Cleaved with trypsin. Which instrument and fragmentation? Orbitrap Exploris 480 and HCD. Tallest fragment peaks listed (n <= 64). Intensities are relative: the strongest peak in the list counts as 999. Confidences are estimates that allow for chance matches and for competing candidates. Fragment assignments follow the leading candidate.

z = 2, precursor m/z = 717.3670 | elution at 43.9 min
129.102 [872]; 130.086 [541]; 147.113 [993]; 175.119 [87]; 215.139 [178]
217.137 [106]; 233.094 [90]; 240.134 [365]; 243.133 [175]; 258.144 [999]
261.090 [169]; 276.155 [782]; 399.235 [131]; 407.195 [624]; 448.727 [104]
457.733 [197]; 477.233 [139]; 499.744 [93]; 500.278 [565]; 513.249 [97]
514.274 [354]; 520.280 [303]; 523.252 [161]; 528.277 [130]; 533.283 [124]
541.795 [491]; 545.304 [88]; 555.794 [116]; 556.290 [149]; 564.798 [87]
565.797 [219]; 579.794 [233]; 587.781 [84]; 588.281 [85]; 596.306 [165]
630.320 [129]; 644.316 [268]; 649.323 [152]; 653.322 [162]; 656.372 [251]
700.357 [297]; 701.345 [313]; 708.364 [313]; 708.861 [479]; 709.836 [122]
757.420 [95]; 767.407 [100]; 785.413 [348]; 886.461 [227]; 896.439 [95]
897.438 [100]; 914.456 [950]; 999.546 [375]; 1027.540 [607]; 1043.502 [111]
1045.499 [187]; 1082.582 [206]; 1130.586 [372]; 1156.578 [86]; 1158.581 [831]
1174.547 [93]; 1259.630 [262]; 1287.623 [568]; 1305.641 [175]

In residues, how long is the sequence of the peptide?
Peptide length = 11 residues.

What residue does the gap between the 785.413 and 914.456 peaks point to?
The spacing comes out at 129.043. That corresponds to glutamate (E), residue mass 129.043.

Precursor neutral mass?
1432.719 Da = 2 × (m/z − 1.00728).

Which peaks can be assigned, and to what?
147.113 is y1 +K; 276.155 is y2 +E; 407.195 is y3 +M; 520.280 is y4 +L; 649.323 is y5 +E; 596.306 is y9++; 243.133 is b2 +IE; 399.235 is b3 +R; 528.277 is b4 +E; 656.372 is b5 +K; 785.413 is b6 +E; 914.456 is b7 +E; 457.733 is b7++; 1027.540 is b8 +L; 514.274 is b8++; 1158.581 is b9 +M; 579.794 is b9++; 1287.623 is b10 +E; 644.316 is b10++; 129.102 is y1-H2O; 130.086 is y1-NH3; 258.144 is y2-H2O; 767.407 is b6-H2O; 896.439 is b7-H2O; 897.438 is b7-NH3; 448.727 is b7-H2O++; 215.139 is a2; 757.420 is a6; 886.461 is a7; 999.546 is a8; 1130.586 is a9; 1259.630 is a10; 708.364 is p-H2O++; 708.861 is p-NH3++; 233.094 is internal ME-CO; 261.090 is internal ME

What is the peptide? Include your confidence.
1. IEREKEELMEK	99%

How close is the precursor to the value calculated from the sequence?
The calculated m/z equals 717.3689; accordingly, the error equals -2.6 ppm.

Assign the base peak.
The ion y2-H2O accounts for m/z 258.144: the last 2 residues (EK), charge 1+ after loss of water.

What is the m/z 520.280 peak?
It is y4 at m/z 520.280: the last 4 residues (LMEK), charge 1+.